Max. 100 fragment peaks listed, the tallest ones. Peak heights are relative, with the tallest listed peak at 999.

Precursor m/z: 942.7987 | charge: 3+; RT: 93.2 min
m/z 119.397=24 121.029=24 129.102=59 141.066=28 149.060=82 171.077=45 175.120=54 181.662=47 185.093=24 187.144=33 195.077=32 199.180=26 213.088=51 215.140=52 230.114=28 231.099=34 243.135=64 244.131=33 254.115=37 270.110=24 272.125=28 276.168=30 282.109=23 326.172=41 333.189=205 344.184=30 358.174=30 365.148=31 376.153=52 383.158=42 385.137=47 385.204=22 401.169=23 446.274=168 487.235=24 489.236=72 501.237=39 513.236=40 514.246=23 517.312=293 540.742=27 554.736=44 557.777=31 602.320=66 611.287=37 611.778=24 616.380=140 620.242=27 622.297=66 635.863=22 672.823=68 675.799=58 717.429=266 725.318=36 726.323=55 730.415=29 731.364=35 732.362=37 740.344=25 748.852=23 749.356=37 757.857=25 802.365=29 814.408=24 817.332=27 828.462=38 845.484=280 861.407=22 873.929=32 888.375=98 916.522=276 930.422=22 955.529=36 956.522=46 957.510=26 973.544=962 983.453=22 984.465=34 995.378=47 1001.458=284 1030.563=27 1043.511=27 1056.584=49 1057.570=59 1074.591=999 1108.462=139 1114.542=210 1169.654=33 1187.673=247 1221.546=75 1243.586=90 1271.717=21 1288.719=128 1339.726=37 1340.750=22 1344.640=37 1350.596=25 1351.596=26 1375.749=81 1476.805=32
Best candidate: AC(cam)EDKP(ox)DYLIETSTLTGAQTVALGTR - low, 50%
Observed mass: 2825.374 Da
Identified fragments:
175.120,y1
276.168,y2
333.189,y3
446.274,y4
517.312,y5
616.380,y6
717.429,y7
845.484,y8
916.522,y9
973.544,y10
1074.591,y11
1187.673,y12
1288.719,y13
1375.749,y14
1476.805,y15
995.378,b8
1108.462,b9
554.736,b9 2+
1221.546,b10
1350.596,b11
675.799,b11 2+
726.323,b12 2+
828.462,y8-NH3
955.529,y10-H2O
956.522,y10-NH3
1056.584,y11-H2O
1057.570,y11-NH3
1169.654,y12-H2O
635.863,y13-H2O 2+
187.144,int. TL-CO
213.088,int. ET-H2O
215.140,int. TL
230.114,int. QT
231.099,int. ET
243.135,int. IE
244.131,int. DK
326.172,int. IET-H2O
344.184,int. IET
358.174,int. TGAQ
1351.596,b11 M+1

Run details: Sample origin: Mycobacterium tuberculosis H37Rv. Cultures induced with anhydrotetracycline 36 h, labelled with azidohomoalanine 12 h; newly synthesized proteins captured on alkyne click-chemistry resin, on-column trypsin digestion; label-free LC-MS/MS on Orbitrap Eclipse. Enzymatic digestion was performed using trypsin. Instrument = Orbitrap Eclipse.